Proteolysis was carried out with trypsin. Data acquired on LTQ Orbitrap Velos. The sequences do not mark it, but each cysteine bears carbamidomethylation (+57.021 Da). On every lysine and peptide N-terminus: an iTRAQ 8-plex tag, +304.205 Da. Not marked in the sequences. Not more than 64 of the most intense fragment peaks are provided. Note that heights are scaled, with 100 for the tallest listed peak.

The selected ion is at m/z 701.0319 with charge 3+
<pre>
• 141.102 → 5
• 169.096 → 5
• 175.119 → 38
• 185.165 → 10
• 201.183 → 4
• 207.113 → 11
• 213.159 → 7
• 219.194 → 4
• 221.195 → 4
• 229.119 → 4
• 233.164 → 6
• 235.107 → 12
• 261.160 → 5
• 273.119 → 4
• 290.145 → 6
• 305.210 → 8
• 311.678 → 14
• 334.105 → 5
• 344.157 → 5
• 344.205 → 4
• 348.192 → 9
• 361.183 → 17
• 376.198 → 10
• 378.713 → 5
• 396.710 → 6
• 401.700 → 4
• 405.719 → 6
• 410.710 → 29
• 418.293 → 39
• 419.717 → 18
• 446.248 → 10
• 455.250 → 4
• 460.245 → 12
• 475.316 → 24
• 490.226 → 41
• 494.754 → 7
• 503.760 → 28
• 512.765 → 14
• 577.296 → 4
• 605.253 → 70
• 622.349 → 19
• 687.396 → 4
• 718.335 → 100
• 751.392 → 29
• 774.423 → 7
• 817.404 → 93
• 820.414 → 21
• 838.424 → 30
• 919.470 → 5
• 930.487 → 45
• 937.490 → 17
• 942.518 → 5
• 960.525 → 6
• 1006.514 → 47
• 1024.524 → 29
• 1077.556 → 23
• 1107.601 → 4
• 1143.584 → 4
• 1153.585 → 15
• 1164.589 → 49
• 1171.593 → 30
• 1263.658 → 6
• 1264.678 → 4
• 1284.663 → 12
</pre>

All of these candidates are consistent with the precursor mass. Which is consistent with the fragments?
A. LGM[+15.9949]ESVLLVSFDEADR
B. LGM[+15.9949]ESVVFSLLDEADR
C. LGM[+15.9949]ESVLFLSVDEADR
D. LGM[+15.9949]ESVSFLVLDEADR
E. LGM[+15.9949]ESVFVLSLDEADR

(D)
b and y ions matched to peaks: 13 for A, 14 for B, 13 for C, 20 for D and 14 for E.

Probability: 99%
Annotation: 175.119 y1, 290.145 y2, 361.183 y3, 490.226 y4, 605.253 y5, 718.335 y6, 817.404 y7, 930.487 y8, 1077.556 y9, 1164.589 y10, 1263.658 y11, 418.293 b1, 475.316 b2, 622.349 b3, 751.392 b4, 838.424 b5, 937.490 b6, 1024.524 b7, 1171.593 b8, 1284.663 b9, 273.119 y2-NH3, 344.157 y3-NH3, 687.396 b4-CH4SO, 774.423 b5-CH4SO, 820.414 b5-H2O, 919.470 b6-H2O, 960.525 b7-CH4SO, 1006.514 b7-H2O, 1107.601 b8-CH4SO, 1153.585 b8-H2O, 185.165 internal LV-CO, 207.113 internal SF-CO, 213.159 internal LV, 229.119 internal LD, 233.164 internal FL-CO, 235.107 internal SF, 261.160 internal FL, 334.105 internal GM[+15.9949]E, 348.192 internal SFL, 305.210 intact tag